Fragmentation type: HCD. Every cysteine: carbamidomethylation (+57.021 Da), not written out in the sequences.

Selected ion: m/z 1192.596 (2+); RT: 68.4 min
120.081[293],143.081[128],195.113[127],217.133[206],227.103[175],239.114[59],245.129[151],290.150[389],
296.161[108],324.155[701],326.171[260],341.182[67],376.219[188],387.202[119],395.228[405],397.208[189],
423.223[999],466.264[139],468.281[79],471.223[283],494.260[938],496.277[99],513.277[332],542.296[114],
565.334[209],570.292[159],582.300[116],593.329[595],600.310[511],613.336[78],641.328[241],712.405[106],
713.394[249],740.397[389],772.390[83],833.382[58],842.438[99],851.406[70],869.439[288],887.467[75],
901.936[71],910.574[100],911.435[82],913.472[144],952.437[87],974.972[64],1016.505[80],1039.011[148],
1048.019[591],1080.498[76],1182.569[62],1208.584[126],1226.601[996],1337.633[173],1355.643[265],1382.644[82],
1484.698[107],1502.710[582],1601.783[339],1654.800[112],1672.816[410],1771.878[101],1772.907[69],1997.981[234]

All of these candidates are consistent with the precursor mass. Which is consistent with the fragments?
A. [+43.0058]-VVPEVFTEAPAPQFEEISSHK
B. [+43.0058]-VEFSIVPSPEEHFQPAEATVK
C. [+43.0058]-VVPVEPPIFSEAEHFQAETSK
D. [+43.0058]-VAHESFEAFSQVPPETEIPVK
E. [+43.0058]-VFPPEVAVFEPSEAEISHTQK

Option E. Compare the matched b and y ions: 1 for A, 1 for B, 1 for C, 1 for D and 17 for E.

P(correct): 99%
Explained peaks:
ion	m/z
immonium F	120.081
b1	143.081
internal PP	195.113
internal FP-CO	217.133
internal PE	227.103
internal HT	239.114
internal FP	245.129
b2	290.150
internal PPE	324.155
internal PEV	326.171
y3	376.219
b3	387.202
internal PEVA	397.208
internal PPEV	423.223
internal FPPE	471.223
internal PPEVA	494.260
internal PEVAV	496.277
y4	513.277
y5-H2O	582.300
internal PPEVAV	593.329
y5	600.310
y6	713.394
y7	842.438
y8	913.472
y19-H2O²⁺	1039.011
y19²⁺	1048.019
y11-H2O	1208.584
y11	1226.601
y12-H2O	1337.633
y12	1355.643
y13-H2O	1484.698
y13	1502.710
y14	1601.783
y15-H2O	1654.800
y15	1672.816
y16	1771.878
y18	1997.981